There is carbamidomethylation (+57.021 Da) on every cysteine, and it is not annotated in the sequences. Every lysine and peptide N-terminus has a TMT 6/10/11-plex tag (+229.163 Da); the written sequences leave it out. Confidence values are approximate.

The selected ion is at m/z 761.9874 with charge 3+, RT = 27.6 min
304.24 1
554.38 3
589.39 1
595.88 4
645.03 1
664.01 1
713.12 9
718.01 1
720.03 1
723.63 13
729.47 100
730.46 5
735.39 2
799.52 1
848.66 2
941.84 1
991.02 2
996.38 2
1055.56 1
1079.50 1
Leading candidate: DSLAHQDT[+79.9663]CENDREER (fairly high)
PTMs: phosphorylation on T8; Elemental formula: C83[13C]4H140N28[15N]O39PS; Theoretical neutral mass: 2282.9426 Da; Mass error: -1.0 ppm; Bond coverage: 1 of 15; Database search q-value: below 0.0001; Precursor neutral mass: 2282.940 Da
Annotation:
554.38	y8²⁺
595.88	y9-H3PO4²⁺
729.47	p-H3PO4³⁺
735.39	b5-H2O
1079.50	b8-H3PO4

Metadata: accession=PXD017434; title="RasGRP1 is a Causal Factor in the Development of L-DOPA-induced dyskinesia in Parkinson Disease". Organism(s): Mus musculus. Proteins were digested with trypsin. MS/MS on Orbitrap Fusion, fragmentation by CID. Fragment tolerance: 0.5 m/z.